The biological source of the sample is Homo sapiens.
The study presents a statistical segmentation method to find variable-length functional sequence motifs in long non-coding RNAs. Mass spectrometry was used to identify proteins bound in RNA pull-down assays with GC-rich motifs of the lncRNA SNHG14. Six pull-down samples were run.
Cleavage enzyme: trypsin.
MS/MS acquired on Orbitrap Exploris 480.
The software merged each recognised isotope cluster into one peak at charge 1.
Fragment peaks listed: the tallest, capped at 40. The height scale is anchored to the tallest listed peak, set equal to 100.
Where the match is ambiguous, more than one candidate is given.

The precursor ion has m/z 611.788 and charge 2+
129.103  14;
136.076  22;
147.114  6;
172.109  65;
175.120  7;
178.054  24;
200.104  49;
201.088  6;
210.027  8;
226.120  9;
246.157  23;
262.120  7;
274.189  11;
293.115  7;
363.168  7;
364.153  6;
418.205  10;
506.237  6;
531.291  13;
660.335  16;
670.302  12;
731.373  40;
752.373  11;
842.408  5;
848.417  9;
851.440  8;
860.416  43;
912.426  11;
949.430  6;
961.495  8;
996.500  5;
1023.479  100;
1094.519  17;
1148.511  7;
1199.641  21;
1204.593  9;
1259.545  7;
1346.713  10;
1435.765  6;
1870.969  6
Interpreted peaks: 175.120: y1+ +R | 246.157: y2+ +A | 418.205: y4+ +GD | 531.291: y5+ +L | 660.335: y6+ +E | 731.373: y7+ +A | 860.416: y8+ +E | 1023.479: y9+ +Y | 1094.519: y10+ +A | 200.104: b2+ +[Carbamidomethyl]-AA | 363.168: b3+ +Y | 842.408: y8-H2O+ | 172.109: a2+ | 201.088: int(EA) | 293.115: int(YE) | 364.153: int(AYE) | 136.076: imm. Y
Sequence: [Carbamidomethyl]-AAYEAELGDAR
Est. probability: 0.85
Elemental formula: C51H79N15O20
Matched intensity: 66%
Protein match: Prelamin-A/C (LMNA, P02545)
Position in protein: 79-89
Species: Homo sapiens
Neutral mass: 1221.561 Da
Residues the ladder does not order: G8-D9